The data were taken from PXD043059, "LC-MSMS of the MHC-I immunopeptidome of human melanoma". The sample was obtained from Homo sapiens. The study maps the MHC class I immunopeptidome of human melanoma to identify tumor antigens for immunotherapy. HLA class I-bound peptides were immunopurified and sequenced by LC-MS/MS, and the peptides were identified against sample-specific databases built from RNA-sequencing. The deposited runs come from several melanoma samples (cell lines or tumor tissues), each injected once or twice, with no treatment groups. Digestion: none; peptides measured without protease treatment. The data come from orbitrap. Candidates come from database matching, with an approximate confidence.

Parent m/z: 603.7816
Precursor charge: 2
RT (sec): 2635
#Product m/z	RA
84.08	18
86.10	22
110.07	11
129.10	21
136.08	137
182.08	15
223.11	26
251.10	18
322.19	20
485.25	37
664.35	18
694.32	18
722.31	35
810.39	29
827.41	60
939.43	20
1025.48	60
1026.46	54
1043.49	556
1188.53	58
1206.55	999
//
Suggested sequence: YSEGREFRY (99%)
Mods: none; Calculated mass: 1205.5465 Da; Precursor error: +1.7 ppm; Matched intensity: 93%; Cleavages seen: 5 of 8; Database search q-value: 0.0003; From protein: Axin-1 (AXIN1, O15169); Residues: 286-294
Assigned peaks: 136.08 (imm Y), 182.08 (y(1)), 223.11 (a(2)), 251.10 (b(2)), 485.25 (y(3)), 694.32 (a(6)), 722.31 (b(6)), 810.39 (y(6)-17), 827.41 (y(6)), 939.43 (y(7)-17), 1025.48 (b(8)), 1026.46 (y(8)-17), 1043.49 (y(8)), 1206.55 (parent)